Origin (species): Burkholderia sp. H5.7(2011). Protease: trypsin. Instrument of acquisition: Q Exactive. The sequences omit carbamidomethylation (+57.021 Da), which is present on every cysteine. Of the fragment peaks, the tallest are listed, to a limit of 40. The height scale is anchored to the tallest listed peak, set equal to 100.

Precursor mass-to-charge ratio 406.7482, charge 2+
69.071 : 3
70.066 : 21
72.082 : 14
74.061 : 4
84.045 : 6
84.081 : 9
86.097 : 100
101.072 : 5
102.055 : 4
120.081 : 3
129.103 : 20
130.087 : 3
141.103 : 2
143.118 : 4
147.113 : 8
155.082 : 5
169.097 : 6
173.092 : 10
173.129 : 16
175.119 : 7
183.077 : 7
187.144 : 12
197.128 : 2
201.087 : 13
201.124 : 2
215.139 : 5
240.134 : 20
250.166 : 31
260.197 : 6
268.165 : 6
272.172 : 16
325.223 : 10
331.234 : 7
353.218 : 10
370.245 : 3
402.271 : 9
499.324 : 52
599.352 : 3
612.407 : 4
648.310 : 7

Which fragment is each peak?
86.097 imm. L/I, 499.324 y5, 250.166 y5++, 70.066 imm. P, 240.134 internal PAA, 129.103 y1-H2O, 201.087 b2, 353.218 internal AIPA, 173.092 a2, 84.081 imm. K-NH3, 402.271 y4, 147.113 y1, 331.234 y3, 183.077 b2-H2O, 84.045 imm. E-H2O, 169.097 internal PA, 260.197 y2, 102.055 a1, 612.407 y6, 130.087 y1-NH3, 141.103 internal PA-CO

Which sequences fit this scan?
* EAIPAALK, probability 99%

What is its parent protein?
acetyl-CoA C-acyltransferase (JAO13_16475, A0A8I1DN36, Burkholderia cepacia), residues 301 to 308 (shared; other genes: 17).